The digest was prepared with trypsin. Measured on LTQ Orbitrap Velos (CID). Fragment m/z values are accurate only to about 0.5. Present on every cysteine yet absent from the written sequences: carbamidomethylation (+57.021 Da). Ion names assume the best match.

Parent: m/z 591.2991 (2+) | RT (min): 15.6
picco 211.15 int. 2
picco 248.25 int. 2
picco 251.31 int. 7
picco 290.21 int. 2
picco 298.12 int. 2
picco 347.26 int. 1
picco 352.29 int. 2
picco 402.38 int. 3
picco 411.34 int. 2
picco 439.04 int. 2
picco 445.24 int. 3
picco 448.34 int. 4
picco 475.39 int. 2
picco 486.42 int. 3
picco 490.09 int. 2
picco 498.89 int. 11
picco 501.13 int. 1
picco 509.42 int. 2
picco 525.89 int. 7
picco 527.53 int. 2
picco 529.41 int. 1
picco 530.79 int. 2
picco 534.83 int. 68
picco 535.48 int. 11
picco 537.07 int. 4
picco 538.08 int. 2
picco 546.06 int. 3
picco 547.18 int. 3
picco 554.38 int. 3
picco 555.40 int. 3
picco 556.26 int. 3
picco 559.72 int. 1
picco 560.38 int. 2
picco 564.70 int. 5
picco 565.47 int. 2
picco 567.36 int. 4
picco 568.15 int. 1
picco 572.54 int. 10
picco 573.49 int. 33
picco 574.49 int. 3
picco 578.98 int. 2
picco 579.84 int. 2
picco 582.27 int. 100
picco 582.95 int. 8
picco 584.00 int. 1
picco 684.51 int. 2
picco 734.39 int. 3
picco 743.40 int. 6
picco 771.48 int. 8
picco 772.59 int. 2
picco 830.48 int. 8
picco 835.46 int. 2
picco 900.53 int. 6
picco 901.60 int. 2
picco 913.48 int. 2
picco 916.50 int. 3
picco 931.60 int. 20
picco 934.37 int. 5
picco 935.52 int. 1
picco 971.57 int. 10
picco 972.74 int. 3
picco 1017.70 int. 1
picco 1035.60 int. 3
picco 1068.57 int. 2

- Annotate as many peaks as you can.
  * 251.31 = b2
* 402.38 = y3
* 411.34 = a4
* 534.83 = y9++
* 582.27 = p-H2O++
* 743.40 = y6
* 830.48 = y7
* 931.60 = y8

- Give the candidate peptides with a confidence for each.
  1. LHTSPEDQVR (0.99)

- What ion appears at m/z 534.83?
  m/z 534.83 is y9++: the last 9 residues (HTSPEDQVR), charge 2+.

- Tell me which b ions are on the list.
  b2.